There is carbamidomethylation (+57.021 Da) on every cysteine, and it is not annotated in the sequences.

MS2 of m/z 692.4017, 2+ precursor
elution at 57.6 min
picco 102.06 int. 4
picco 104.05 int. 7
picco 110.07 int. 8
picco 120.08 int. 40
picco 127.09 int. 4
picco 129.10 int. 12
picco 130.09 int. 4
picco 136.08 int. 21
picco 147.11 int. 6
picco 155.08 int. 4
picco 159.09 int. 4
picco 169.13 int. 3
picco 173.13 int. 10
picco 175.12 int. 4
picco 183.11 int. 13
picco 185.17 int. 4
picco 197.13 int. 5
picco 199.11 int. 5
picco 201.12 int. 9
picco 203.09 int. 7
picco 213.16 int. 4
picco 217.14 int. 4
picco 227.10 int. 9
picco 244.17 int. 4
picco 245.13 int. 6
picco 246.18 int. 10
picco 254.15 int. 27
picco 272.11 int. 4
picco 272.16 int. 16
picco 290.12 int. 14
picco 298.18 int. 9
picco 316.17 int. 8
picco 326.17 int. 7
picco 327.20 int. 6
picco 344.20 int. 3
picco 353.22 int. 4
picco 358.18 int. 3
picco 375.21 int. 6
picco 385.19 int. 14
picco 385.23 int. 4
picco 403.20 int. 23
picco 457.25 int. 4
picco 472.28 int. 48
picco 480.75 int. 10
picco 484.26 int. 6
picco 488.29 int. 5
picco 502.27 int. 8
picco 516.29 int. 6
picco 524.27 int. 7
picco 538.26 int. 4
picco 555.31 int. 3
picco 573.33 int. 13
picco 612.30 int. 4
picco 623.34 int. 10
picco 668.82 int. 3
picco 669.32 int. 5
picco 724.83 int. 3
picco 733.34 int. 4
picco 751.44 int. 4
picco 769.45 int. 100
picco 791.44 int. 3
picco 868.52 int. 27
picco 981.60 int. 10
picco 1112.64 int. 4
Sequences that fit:
- LSAMLVPVTPEVK, 99%
Modified residues: none; Calculated monoisotopic mass: 1382.7843 Da; Intensity explained: 76%; Cleavages seen: 9 of 12; Measured neutral mass: 1382.789 Da; Order taken from the database: L1-S2, P7-V8, P10-E11
Marked peaks: {"102.06": "E immonium", "104.05": "M immonium", "129.10": "y1-H2O", "130.09": "y1-NH3", "147.11": "y1", "169.13": "int. VP-CO", "173.13": "a2", "183.11": "b2-H2O", "185.17": "int. LV-CO", "197.13": "int. VP", "199.11": "int. TP", "201.12": "b2", "203.09": "int. AM", "213.16": "int. LV", "217.14": "int. ML-CO", "227.10": "int. PE", "244.17": "a3", "245.13": "int. ML", "246.18": "y2", "254.15": "b3-H2O", "272.11": "int. SAM-H2O", "272.16": "b3", "290.12": "int. SAM", "298.18": "int. PVT", "316.17": "int. AML", "326.17": "int. PEV", "344.20": "int. MLV", "375.21": "a4", "385.19": "b4-H2O", "385.23": "y7(2+)", "403.20": "b4", "472.28": "y4", "488.29": "a5", "516.29": "b5", "524.27": "int. PVTPE", "555.31": "y5-H2O", "573.33": "y5", "623.34": "int. PVTPEV", "751.44": "y7-H2O", "769.45": "y7", "868.52": "y8", "981.60": "y9", "1112.64": "y10"}

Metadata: Source organism: Homo sapiens. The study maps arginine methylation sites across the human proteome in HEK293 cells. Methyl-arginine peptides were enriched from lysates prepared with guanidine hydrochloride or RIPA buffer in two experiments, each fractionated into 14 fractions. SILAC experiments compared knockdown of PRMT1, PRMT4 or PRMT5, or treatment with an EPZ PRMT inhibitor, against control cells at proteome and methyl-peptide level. Recorded for this sample: strain: HEK293; material: cells; method: SILAC labelling; fraction: 07. Protein cleavage by trypsin. Fragmentation technique: HCD.